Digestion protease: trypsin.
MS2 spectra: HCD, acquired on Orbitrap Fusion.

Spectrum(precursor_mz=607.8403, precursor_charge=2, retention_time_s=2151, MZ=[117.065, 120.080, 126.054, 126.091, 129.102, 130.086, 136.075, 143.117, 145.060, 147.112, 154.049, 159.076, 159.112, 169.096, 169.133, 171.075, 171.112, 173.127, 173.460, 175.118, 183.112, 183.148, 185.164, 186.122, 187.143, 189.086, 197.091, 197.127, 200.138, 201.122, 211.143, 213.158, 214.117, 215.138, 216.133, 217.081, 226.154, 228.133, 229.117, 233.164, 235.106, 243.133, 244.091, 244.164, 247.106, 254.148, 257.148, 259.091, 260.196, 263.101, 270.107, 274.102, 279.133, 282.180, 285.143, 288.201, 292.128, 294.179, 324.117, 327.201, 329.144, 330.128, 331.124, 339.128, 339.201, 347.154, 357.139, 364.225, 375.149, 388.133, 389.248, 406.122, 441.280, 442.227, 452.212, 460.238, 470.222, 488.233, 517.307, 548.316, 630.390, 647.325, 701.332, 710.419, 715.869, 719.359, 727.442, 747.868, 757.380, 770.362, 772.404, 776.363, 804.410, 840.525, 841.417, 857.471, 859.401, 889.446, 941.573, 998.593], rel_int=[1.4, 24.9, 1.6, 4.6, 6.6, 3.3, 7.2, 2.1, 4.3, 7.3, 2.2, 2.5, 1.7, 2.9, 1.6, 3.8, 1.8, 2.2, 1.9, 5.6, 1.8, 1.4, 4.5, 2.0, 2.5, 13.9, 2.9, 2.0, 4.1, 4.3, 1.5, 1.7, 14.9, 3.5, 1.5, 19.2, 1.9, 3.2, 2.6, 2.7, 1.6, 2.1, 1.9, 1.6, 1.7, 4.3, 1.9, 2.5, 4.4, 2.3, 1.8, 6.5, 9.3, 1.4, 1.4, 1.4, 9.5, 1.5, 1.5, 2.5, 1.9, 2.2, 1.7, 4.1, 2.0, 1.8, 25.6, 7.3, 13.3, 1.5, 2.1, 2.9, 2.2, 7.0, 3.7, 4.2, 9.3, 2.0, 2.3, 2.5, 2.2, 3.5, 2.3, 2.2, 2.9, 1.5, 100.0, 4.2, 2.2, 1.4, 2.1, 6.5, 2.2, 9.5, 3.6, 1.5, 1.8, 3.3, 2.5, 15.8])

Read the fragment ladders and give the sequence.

The precursor at m/z 607.8403 with charge 2+ has a neutral mass of 1213.666 Da.

y fragments, read from the C-terminus, starting with one water and one proton (19.018):
y1 175.118: +156.100 = R
y2 288.201: +113.083 = L/I
y3 389.248: +101.047 = T
y4 517.307: +128.059 = Q
y5 630.390: +113.083 = L/I
y6 727.442: +97.052 = P
y7 840.525: +113.083 = L/I
y8 941.573: +101.048 = T
y9 998.593: +57.020 = G
From the last y ion up to MH+: 216.08 = possibly D + T, or E + S (order not shown)

Starting from a proton (1.007), the b series reads from the N-terminus:
b2 217.081: +216.074 = possibly D + T, or E + S (order not shown)
b3 274.102: +57.021 = G
b4 375.149: +101.047 = T
b5 488.233: +113.084 = L/I

Sequence with mass gaps: [216.074]GTLPLQTLR. Read L as L or I.

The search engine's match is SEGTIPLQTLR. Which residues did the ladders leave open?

Gap 216.074 -> SE (216.075)
The whole peptide comes to 1213.667 Da, against 1213.666 measured.

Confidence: 0.99
Peak identities: 159.076 is internal GT; 175.118 is y(1); 183.148 is internal IP-CO; 187.143 is internal TI-CO; 189.086 is a(2); 197.127 is internal TI-H2O; 211.143 is internal IP; 215.138 is internal TI; 217.081 is b(2); 274.102 is b(3); 288.201 is y(2); 339.201 is internal PLQ; 347.154 is a(4); 357.139 is b(4)-H2O; 364.225 is y(6)++; 375.149 is b(4); 389.248 is y(3); 460.238 is a(5); 470.222 is b(5)-H2O; 488.233 is b(5); 517.307 is y(4); 630.390 is y(5); 710.419 is y(6)-NH3; 727.442 is y(6); 840.525 is y(7); 941.573 is y(8); 998.593 is y(9)